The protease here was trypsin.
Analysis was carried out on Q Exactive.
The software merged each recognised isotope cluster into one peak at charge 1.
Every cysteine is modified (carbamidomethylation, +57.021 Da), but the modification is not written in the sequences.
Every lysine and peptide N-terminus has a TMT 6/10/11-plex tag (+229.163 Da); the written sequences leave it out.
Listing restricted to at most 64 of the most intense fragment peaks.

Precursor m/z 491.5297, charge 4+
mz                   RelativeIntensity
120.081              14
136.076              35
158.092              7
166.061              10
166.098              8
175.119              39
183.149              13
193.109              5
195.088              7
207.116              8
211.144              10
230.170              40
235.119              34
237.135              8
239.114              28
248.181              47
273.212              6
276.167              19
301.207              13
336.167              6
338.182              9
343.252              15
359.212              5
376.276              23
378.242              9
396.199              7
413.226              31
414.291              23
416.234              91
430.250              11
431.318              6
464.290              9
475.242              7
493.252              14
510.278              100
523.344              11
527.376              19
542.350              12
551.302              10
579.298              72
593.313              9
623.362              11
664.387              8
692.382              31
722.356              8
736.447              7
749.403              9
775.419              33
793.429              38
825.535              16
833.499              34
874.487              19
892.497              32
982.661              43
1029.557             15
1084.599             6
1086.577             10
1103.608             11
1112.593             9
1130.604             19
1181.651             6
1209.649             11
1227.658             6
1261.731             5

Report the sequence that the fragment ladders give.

The neutral mass is 1962.090 Da for the 4+ precursor at m/z 491.5297.

y series | from C-terminus | start H2O + H+ (19.018):
y1 175.119: +156.101 = R
y2 276.167: +101.048 = T
y3 413.226: +137.059 = H
y4 510.278: +97.052 = P
y5 623.362: +113.084 = L/I
y6 736.447: +113.085 = L/I
y7 833.499: +97.052 = P
Delta mass, final y ion to intact peptide (MH+): 1129.60 = a stretch of undetermined residues

b ladder as read from the N-terminus, with a proton (1.007) as the base:
b1 301.207: +300.200 = A with the terminal +229.16
b2 416.234: +115.027 = D
b3 579.298: +163.064 = Y
b4 692.382: +113.084 = L/I
b5 793.429: +101.047 = T
b6 892.497: +99.068 = V
b7 1029.557: +137.060 = H
b8 1130.604: +101.047 = T
b9 1227.658: +97.054 = P

This spectrum was matched to ADYITVHTPLLPHTR, which has a computed mass of 1962.089 Da. Note that the steps do not separate L from I.

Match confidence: 99%
What each peak is: 510.278 [y4], 416.234 [b2], 579.298 [b3], 230.170 [whole tag], 175.119 [y1], 793.429 [b5], 136.076 [imm. Y], 235.119 [int PH], 833.499 [y7], 775.419 [b5-H2O], 892.497 [b6], 692.382 [b4], 413.226 [y3], 239.114 [int HT], 874.487 [b6-H2O], 1130.604 [b8], 276.167 [y2], 1029.557 [b7], 493.252 [y4-NH3], 301.207 [b1], 183.149 [int PL-CO], 623.362 [y5], 1209.649 [b9-H2O], 551.302 [a3], 211.144 [int PL], 1112.593 [b8-H2O], 338.182 [int TVH], 237.135 [int VH], 207.116 [y3 2+], 664.387 [a4], 158.092 [y1-NH3], 396.199 [y3-NH3], 736.447 [y6], 336.167 [int HTP], 1227.658 [b9], 273.212 [a1]